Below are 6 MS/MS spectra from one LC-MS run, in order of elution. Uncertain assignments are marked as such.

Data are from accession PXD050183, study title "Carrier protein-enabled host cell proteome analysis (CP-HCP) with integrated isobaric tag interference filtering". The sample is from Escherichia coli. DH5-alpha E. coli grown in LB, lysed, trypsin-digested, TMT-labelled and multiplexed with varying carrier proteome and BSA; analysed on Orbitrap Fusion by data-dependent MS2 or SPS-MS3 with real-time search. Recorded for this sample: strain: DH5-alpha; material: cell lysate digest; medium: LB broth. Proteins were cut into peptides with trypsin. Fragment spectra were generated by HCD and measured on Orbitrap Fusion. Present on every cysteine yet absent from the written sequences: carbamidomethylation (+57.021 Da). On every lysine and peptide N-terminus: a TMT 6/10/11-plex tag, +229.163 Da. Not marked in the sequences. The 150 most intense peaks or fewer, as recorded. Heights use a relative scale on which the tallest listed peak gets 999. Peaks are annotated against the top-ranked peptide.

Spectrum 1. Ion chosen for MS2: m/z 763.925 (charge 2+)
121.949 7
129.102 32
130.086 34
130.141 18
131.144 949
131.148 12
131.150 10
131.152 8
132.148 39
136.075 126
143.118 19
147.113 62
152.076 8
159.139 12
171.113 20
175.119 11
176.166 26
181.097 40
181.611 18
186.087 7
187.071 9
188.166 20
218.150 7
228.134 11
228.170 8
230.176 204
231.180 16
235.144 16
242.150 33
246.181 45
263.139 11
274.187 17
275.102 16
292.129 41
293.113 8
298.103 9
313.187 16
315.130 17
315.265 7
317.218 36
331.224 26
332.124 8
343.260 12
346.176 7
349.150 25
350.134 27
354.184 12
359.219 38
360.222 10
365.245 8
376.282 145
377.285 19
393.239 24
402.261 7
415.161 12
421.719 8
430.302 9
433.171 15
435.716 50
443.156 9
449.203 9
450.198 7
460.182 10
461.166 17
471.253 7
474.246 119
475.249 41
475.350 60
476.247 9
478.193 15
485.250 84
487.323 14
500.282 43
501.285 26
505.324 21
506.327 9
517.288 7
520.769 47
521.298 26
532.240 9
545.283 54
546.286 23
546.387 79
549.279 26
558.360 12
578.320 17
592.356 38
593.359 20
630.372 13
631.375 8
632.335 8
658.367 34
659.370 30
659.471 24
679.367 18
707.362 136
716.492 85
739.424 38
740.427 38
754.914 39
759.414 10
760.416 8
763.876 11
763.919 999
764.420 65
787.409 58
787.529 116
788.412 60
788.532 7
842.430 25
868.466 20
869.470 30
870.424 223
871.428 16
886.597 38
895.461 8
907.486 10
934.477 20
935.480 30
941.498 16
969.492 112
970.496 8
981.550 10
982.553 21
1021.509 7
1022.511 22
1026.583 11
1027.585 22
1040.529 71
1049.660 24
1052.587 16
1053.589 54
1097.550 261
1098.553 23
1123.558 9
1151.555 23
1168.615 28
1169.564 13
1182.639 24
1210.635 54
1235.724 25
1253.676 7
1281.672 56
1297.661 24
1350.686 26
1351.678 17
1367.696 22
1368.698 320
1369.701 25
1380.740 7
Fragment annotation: {"376.282": "y1", "505.324": "y2", "592.356": "y3", "739.424": "y4", "868.466": "y5", "981.550": "y6", "1052.587": "y7", "359.219": "b1", "474.246": "b2", "545.283": "b3", "658.367": "b4", "787.409": "b5", "934.477": "b6", "1021.509": "b7", "331.224": "a1", "517.288": "a3", "630.372": "a4", "759.414": "a5", "754.914": "precursor-17^2", "130.141": "reporter ion", "131.144": "reporter ion", "131.148": "reporter ion", "131.150": "reporter ion", "131.152": "reporter ion", "360.222": "b1 13C", "377.285": "y1 13C", "475.249": "b2 13C", "506.327": "y2 13C", "546.286": "b3 13C", "593.359": "y3 13C", "631.375": "a4 13C", "659.370": "b4 13C", "740.427": "y4 13C", "760.416": "a5 13C", "788.412": "b5 13C", "869.470": "y5 13C", "935.480": "b6 13C", "982.553": "y6 13C", "1022.511": "b7 13C", "1053.589": "y7 13C"}
Proposed peptides: {"EDALEFSEK with an M+1 precursor": "very likely, 90%"}
Bonds covered: 8 of 8 | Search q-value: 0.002 | Protein's organism: Escherichia coli

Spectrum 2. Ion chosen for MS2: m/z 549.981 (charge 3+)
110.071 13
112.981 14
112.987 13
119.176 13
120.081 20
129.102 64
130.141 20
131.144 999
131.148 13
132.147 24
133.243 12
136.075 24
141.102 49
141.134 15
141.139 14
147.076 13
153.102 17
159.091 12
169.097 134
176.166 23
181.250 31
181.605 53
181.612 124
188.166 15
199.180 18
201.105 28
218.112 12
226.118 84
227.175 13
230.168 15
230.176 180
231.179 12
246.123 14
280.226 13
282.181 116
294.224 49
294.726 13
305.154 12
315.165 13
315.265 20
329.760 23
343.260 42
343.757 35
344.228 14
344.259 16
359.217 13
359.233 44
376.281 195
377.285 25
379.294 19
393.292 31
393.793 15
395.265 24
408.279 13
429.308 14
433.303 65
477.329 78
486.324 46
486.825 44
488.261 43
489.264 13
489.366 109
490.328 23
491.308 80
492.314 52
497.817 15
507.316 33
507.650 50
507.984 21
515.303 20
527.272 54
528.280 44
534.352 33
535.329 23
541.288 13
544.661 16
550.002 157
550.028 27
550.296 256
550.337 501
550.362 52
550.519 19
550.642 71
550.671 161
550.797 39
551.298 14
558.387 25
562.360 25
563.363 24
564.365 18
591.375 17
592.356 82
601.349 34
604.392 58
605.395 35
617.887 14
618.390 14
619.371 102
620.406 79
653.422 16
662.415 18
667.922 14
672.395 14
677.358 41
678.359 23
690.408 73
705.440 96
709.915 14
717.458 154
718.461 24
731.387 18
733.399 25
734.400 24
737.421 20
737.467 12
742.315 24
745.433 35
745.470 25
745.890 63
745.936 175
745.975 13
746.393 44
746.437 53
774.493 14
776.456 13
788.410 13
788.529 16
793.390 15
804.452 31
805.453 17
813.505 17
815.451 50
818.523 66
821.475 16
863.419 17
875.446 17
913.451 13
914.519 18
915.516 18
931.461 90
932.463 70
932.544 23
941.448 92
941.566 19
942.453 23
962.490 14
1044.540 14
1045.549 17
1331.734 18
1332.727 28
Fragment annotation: {"376.281": "y1", "491.308": "y2", "604.392": "y3", "717.458": "y4", "359.233": "y4^2", "774.493": "y5", "359.217": "b1", "488.261": "b2", "601.349": "b3", "931.461": "b7", "1044.540": "b8", "515.303": "y8-18^2", "913.451": "b7-18", "130.141": "reporter ion", "131.144": "reporter ion", "131.148": "reporter ion", "132.147": "reporter ion 13C", "377.285": "y1 13C", "489.264": "b2 13C", "492.314": "y2 13C", "605.395": "y3 13C", "718.461": "y4 13C", "932.463": "b7 13C", "1045.549": "b8 13C"}
Proposed peptides: {"EEIEGSGILS[Formyl]K": "very likely, 90%"}
Bonds covered: 8 of 10 | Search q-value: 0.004 | Protein's organism: Escherichia coli

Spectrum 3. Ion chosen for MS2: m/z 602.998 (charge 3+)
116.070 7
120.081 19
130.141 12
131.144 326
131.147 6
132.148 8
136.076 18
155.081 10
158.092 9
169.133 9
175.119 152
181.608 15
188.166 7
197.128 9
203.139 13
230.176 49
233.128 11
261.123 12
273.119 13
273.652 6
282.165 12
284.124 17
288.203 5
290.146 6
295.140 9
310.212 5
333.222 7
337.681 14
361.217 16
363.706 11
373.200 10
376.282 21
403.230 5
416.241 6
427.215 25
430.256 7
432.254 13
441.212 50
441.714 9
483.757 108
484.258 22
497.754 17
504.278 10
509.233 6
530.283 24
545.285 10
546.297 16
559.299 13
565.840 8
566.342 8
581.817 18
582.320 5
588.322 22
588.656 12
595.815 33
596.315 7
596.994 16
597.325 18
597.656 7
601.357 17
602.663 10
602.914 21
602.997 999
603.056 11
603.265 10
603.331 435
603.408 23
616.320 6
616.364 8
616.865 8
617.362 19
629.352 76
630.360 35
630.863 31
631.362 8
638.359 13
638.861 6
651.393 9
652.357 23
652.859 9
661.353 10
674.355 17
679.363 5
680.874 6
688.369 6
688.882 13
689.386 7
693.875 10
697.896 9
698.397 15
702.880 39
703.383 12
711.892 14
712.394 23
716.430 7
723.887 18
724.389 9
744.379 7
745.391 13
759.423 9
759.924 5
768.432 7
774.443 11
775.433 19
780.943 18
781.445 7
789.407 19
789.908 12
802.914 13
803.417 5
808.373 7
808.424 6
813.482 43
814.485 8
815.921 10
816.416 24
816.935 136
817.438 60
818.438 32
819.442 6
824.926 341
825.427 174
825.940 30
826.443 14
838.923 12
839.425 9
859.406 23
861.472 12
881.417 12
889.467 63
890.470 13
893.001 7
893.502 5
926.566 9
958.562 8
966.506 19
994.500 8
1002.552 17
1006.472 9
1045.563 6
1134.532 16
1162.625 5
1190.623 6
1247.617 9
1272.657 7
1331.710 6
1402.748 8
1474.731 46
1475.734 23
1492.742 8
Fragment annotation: -
Proposed peptides: unknown

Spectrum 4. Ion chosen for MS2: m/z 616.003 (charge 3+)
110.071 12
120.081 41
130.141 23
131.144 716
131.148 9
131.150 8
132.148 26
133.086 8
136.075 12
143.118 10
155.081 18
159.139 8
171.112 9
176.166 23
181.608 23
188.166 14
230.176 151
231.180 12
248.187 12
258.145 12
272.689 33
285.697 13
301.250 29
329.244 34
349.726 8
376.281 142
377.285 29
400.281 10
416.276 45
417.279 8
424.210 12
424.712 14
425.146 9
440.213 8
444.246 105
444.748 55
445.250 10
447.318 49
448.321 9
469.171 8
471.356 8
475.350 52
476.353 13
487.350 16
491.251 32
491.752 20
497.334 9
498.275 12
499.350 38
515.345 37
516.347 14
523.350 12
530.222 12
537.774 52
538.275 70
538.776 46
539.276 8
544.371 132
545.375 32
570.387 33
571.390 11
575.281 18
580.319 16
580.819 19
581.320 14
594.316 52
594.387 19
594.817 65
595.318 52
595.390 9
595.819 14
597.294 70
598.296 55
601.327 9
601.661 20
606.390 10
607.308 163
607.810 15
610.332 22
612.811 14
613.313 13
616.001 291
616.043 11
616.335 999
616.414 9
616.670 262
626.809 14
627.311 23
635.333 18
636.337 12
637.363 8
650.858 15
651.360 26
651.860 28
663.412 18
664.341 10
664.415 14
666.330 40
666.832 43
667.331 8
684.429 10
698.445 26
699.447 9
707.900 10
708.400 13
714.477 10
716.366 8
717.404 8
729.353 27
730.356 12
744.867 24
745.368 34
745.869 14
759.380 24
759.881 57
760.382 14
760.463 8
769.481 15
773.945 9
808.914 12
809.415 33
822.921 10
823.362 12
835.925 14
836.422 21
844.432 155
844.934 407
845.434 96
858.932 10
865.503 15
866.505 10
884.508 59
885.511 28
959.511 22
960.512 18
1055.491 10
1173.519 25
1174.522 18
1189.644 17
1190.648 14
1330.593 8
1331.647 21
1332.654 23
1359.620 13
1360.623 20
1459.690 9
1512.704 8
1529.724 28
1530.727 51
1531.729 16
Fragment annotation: {"376.281": "y1", "523.350": "y2", "594.387": "y3", "865.503": "y6", "1331.647": "y10", "666.330": "y10^2", "759.380": "y12^2", "329.244": "b1", "416.276": "b2", "515.345": "b3", "497.334": "b3-18", "301.250": "a1", "487.350": "a3", "610.332": "precursor-17^3", "616.001": "precursor^3", "120.081": "imm. F", "130.141": "reporter ion", "131.144": "reporter ion", "131.148": "reporter ion", "131.150": "reporter ion", "132.148": "reporter ion 13C", "377.285": "y1 13C", "417.279": "b2 13C", "516.347": "b3 13C", "595.390": "y3 13C", "666.832": "y10^2 13C", "667.331": "y10^2 13C2", "866.505": "y6 13C", "1332.654": "y10 13C"}
Proposed peptides: {"VSVPTMDAAEAFK, carrying a sodium ion in place of a proton (+21.982 Da) at an undetermined site": "toss-up, 60%", "something unlisted": "toss-up, 40%"}

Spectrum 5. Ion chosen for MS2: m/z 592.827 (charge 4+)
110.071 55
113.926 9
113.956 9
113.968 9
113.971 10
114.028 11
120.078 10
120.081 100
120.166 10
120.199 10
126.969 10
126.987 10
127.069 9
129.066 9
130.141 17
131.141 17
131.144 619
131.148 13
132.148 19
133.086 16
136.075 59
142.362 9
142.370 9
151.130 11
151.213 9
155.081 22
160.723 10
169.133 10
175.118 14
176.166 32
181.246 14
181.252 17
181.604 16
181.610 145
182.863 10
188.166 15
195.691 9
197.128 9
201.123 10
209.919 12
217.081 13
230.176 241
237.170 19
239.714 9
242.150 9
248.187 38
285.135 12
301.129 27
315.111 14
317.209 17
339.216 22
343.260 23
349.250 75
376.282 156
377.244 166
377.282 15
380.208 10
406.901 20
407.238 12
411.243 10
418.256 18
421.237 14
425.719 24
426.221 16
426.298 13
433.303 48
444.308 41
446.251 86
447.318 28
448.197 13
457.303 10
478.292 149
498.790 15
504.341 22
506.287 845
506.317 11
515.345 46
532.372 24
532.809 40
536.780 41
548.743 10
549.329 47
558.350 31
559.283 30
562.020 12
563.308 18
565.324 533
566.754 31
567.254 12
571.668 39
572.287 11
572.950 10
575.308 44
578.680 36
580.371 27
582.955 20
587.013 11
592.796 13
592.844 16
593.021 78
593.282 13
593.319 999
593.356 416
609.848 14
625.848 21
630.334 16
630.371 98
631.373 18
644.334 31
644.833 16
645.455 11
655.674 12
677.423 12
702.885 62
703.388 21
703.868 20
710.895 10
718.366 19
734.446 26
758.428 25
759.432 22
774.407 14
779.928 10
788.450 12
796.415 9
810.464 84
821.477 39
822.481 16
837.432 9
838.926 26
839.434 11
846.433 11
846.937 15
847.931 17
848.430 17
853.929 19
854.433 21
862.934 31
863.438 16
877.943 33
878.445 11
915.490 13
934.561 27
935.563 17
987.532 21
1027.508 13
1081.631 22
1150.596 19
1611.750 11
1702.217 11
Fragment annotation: {"376.282": "y1", "447.318": "y2", "677.423": "y4", "339.216": "y4^2", "734.446": "y5", "821.477": "y6", "411.243": "y6^2", "934.561": "y7", "1081.631": "y8", "609.848": "y9^2", "406.901": "y9^3", "343.260": "b1", "444.308": "b2", "515.345": "b3", "630.371": "b4", "758.428": "b5", "987.532": "b7", "1150.596": "b8", "644.334": "b9^2", "774.407": "b11^2", "846.433": "b13^2", "532.809": "y8-17^2", "426.298": "b2-18", "837.432": "b13-18^2", "448.197": "int. YHF", "110.071": "imm. H", "120.081": "imm. F", "136.075": "imm. Y", "130.141": "reporter ion", "131.141": "reporter ion", "131.144": "reporter ion", "131.148": "reporter ion", "132.148": "reporter ion 13C", "377.282": "y1 13C", "407.238": "y9^3 13C", "631.373": "b4 13C", "644.833": "b9^2 13C", "759.432": "b5 13C", "822.481": "y6 13C", "846.937": "b13^2 13C", "935.563": "y7 13C"}
Proposed peptides: {"LTADQTQYHFLSGFT[Dehydrated]AK": "very likely, 85%", "something unlisted": "long shot, 15%"}
Bonds covered: 14 of 16 | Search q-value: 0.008 | Protein's organism: Escherichia coli

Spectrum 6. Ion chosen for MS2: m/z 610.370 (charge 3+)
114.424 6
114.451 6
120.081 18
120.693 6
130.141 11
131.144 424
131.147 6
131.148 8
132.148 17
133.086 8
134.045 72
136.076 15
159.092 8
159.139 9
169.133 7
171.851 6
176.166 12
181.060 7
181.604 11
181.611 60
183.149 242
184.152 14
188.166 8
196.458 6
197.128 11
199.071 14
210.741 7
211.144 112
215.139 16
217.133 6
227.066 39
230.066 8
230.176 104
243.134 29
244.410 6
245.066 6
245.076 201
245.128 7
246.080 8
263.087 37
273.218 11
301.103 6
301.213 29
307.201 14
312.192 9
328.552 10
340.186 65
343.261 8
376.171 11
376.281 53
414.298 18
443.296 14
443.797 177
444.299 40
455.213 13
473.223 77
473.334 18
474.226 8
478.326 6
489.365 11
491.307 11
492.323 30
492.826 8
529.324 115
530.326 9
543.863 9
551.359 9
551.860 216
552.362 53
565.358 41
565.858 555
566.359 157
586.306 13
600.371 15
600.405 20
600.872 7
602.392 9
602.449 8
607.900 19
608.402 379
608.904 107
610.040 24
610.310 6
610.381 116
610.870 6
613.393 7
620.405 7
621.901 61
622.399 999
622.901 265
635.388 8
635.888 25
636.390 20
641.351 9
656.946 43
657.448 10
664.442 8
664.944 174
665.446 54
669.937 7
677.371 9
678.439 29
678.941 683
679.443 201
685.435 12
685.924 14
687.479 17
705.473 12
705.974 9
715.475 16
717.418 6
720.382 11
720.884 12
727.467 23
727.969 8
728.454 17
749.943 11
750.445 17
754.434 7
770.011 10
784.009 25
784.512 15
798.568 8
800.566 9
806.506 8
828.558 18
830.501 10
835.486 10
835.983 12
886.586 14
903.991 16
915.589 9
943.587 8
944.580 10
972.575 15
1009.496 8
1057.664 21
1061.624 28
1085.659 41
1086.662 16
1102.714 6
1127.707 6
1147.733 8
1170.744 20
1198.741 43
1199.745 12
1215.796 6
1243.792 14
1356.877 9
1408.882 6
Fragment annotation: {"134.045": "y1", "263.087": "y2", "376.171": "y3", "473.223": "y4", "586.306": "y5", "301.213": "b1", "414.298": "b2", "529.324": "b3", "886.586": "b4", "443.797": "b4^2", "492.323": "b5^2", "565.858": "b6^2", "1243.792": "b7", "622.399": "b7^2", "1356.877": "b8", "678.941": "b8^2", "727.467": "b9^2", "784.009": "b10^2", "245.076": "y2-18", "455.213": "y4-18", "613.393": "b7-18^2", "669.937": "b8-18^2", "273.218": "a1", "1215.796": "a7", "183.149": "int. LP-28", "211.144": "int. LP", "215.139": "int. IE-28", "243.134": "int. IE", "245.128": "int. PF", "602.392": "int. KPF", "715.475": "int. KPFL", "717.418": "int. DKPF", "120.081": "imm. F", "130.141": "reporter ion", "131.144": "reporter ion", "131.147": "reporter ion", "131.148": "reporter ion", "132.148": "reporter ion 13C", "184.152": "int. LP-28 13C", "246.080": "y2-18 13C", "444.299": "b4^2 13C", "474.226": "y4 13C", "492.826": "b5^2 13C", "530.326": "b3 13C", "566.359": "b6^2 13C", "622.901": "b7^2 13C", "679.443": "b8^2 13C", "727.969": "b9^2 13C", "784.512": "b10^2 13C"}
Proposed peptides: {"AIDKPFLLPIED": "near certain, 99%"}
Bonds covered: 11 of 11 | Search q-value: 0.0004 | Protein's organism: Escherichia coli